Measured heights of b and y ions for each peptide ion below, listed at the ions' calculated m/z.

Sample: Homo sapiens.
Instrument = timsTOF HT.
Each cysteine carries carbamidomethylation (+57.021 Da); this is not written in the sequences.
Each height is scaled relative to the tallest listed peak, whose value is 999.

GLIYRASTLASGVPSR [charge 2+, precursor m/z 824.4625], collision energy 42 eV
262.151 204 y2
284.197 254 b3
359.204 999 y3
447.260 708 b4
458.272 136 y4
515.294 825 y5
602.326 874 y6
673.363 325 y7
674.398 269 b6
761.430 132 b7
786.447 170 y8
1045.564 325 y11
1046.599 174 b10
1133.631 227 b11
1190.653 174 b12
1289.721 110 b13

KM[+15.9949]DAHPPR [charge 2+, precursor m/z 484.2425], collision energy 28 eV
369.224 462 y3
462.202 671 b4
506.283 865 y4
577.320 686 y5
599.261 984 b5
692.347 999 y6

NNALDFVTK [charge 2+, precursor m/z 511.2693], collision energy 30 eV
229.093 797 b2
248.160 320 y2
300.130 623 b3
347.229 853 y3
494.297 561 y4
609.324 999 y5
675.310 399 b6
722.408 550 y6
793.445 281 y7
907.488 421 y8